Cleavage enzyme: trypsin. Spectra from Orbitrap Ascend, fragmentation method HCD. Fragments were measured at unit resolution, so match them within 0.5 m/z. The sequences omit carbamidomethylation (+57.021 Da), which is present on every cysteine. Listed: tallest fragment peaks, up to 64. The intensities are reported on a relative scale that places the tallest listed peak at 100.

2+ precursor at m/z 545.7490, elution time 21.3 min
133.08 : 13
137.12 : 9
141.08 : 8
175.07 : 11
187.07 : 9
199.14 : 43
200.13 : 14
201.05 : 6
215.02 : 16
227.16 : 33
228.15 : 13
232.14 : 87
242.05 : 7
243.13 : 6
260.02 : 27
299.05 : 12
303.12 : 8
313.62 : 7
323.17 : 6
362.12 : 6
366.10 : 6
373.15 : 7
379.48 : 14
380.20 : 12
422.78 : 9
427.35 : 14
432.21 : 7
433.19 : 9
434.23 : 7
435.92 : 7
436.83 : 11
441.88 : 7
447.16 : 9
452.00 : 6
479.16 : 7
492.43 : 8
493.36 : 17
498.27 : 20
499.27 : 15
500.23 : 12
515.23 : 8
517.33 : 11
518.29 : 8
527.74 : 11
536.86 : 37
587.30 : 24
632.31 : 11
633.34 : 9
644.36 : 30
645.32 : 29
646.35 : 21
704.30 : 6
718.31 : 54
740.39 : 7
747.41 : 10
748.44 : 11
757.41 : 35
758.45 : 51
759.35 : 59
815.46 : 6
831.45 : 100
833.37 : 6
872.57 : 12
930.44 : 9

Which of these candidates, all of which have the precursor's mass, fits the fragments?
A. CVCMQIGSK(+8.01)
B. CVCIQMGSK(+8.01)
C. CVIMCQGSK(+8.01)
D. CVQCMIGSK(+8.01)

CVIMCQGSK(+8.01) (C).

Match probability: 99%
Peaks accounted for:
| m/z | ion |
|---|---|
| 133.08 | a1 |
| 137.12 | y1-H2O |
| 232.14 | a2 |
| 260.02 | b2 |
| 299.05 | y3 |
| 373.15 | b3 |
| 427.35 | y4 |
| 536.86 | precursor-H2O++ |
| 587.30 | y5 |
| 718.31 | y6 |
| 831.45 | y7 |
| 930.44 | y8 |